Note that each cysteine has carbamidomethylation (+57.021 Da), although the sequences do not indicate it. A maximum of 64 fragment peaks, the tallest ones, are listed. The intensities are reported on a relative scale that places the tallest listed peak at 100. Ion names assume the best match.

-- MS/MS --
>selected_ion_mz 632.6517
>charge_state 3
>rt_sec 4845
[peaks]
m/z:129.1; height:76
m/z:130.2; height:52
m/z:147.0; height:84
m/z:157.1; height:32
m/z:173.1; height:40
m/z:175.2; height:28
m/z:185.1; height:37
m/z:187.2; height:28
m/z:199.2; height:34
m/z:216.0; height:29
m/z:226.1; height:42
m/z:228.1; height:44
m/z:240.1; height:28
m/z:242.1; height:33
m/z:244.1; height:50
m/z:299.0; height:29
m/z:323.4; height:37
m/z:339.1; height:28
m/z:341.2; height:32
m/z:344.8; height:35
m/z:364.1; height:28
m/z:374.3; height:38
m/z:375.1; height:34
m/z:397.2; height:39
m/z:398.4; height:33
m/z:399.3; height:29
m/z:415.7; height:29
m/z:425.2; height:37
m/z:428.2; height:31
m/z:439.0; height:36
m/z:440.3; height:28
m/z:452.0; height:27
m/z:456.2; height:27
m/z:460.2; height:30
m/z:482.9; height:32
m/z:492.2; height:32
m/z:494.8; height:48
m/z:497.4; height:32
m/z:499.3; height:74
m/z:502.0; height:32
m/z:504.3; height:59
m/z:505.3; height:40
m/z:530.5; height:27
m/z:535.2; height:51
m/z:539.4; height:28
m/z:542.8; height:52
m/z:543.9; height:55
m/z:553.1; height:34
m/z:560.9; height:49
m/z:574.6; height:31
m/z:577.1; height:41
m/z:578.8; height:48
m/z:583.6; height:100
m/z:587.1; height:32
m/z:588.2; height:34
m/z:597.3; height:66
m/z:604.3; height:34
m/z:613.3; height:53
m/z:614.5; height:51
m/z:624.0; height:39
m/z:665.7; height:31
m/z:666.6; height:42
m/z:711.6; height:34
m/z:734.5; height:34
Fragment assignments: {"175.2": "y1", "187.2": "y3++", "240.1": "b2-NH3", "364.1": "b6++ or y7-H3PO4++", "597.3": "y5 or b5"}
ID: KQINLESTTGLNGS[Phospho]PTR
Match confidence: 0.65
Competing matches: KQINLESTTGLNGSPT[Phospho]R (0.20); KQINLES[Phospho]TTGLNGSPTR (0.05)
These differ only in where the modification sits.
Protein: Protein SFI1 (SFI1, Q12369) | Location: 869-885 | Taxon: Saccharomyces cerevisiae | Precursor neutral mass: 1894.933 Da

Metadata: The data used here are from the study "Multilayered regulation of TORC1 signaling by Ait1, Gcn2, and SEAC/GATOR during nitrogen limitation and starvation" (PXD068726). Taxon: Saccharomyces cerevisiae. Cleavage enzyme: trypsin. The instrument was Orbitrap Fusion Lumos. Low-resolution MS/MS; allow 0.5 m/z on fragment masses.